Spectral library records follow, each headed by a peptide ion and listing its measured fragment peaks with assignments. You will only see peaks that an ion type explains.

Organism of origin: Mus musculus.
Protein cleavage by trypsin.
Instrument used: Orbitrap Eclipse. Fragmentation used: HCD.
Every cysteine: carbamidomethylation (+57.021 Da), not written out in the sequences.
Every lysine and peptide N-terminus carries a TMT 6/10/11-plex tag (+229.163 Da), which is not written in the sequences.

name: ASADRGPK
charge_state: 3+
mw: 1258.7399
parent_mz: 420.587
mz: [112.087, 230.170, 237.168, 273.212, 301.207, 335.216, 343.729, 360.244, 365.706, 376.276, 388.239, 431.282, 459.276, 473.328, 480.277, 530.350, 574.303, 713.377, 770.400]
intensity: [971, 9999, 1085, 1182, 1896, 708, 1349, 466, 592, 6176, 2035, 980, 1532, 2837, 333, 2461, 2839, 434, 477]
ion: ["imm R-NH3", "cleaved tag", "y2 2+", "a1", "b1", "y4-NH3 2+", "y4 2+", "a2", "b5 2+", "y1", "b2", "a3", "b3", "y2", "y7 2+", "y3", "b4", "b5-NH3", "b6-NH3"]
Chance of being right: 99%

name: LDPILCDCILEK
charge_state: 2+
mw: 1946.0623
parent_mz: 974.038
mz: [230.170, 315.259, 324.228, 326.171, 343.254, 376.276, 389.149, 458.281, 505.318, 555.333, 618.402, 640.422, 668.417, 731.485, 781.501, 891.516]
intensity: [9999, 1208, 399, 389, 1404, 2990, 368, 5292, 809, 585, 683, 611, 946, 266, 342, 432]
ion: ["cleaved tag", "a1", "internal PIL", "internal DPI", "b1", "y1", "internal LCD", "b2", "y2", "b3", "y3", "a4", "b4", "y4", "b5", "y5"]
Chance of being right: 99%